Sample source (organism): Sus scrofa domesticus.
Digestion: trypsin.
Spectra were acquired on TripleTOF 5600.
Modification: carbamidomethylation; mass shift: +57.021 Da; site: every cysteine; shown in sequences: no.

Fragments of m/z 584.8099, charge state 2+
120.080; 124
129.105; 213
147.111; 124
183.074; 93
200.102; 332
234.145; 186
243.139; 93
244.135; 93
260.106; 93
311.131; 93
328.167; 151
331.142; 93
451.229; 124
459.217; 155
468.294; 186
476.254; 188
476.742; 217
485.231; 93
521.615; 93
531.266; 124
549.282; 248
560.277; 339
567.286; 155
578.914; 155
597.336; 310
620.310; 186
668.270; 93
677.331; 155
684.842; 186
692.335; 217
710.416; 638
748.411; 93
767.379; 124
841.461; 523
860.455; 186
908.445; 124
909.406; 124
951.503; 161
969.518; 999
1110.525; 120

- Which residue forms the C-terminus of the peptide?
  It is lysine (K).

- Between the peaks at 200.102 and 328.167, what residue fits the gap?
  The separation is 128.065, consistent with glutamine (Q) at residue mass 128.059.

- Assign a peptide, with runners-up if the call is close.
  AQQMLEAHIK
Conf.: near certain, 99%

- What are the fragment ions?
  147.111: y1 +K | 468.294: y4 +AHI | 597.336: y5 +E | 710.416: y6 +L | 841.461: y7 +M | 969.518: y8 +Q | 549.282: y9++ +Q | 200.102: b2 +AQ | 328.167: b3 +Q | 951.503: y8-H2O | 476.254: y8-H2O++ | 476.742: y8-NH3++ | 183.074: b2-NH3 | 311.131: b3-NH3 | 260.106: int QM | 451.229: int LEAH

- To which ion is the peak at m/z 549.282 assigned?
  Peak at m/z 549.282, assigned y9++: the last 9 residues (QQMLEAHIK), charge 2+.

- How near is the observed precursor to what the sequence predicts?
  Calculation gives m/z 584.8108, hence an error of -1.5 ppm.

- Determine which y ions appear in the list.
  y1, y4, y5, y6, y7, y8 and y9.